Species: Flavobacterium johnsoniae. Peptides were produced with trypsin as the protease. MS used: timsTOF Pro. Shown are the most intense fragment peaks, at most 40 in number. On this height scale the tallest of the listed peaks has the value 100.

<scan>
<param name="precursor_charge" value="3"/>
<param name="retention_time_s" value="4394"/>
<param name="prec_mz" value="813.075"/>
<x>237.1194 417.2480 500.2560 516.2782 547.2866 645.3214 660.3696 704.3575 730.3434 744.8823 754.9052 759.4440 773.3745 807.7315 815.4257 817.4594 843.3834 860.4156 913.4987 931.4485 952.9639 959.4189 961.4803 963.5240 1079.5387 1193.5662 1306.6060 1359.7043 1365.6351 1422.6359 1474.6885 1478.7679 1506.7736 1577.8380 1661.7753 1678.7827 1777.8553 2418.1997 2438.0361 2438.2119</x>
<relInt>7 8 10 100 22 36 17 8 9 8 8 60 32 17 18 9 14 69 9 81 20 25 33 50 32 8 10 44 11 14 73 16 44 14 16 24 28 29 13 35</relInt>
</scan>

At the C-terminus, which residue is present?
Lysine, K.

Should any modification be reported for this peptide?
No, there is none to report.

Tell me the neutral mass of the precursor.
Mass (neutral) 2436.203 Da, computed as (m/z − 1.00728) × 3.

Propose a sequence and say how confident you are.
DKGFVIVGFPANNFASQEPGTNK
Est. probability: 99%

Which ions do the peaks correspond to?
GFVI internal (417.2480); y5 (516.2782); b5 (547.2866); y6 (645.3214); b6 (660.3696); b14-H2O^2+ (744.8823); b7 (759.4440); y7 (773.3745); y8-NH3 (843.3834); y8 (860.4156); y9 (931.4485); b18-NH3^2+ (952.9639); b18^2+ (961.4803); b9 (963.5240); y12 (1306.6060); b13 (1359.7043); y14 (1474.6885); b14 (1506.7736); y16-NH3 (1661.7753); y16 (1678.7827); y17 (1777.8553)

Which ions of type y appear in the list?
y5, y6, y7, y8, y9, y12, y14, y16 and y17.

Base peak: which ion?
Ion y5 is the peak at m/z 516.2782: the last 5 residues (PGTNK), charge 1+.

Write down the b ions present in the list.
b5, b6, b7, b9, b13, b14 and b18.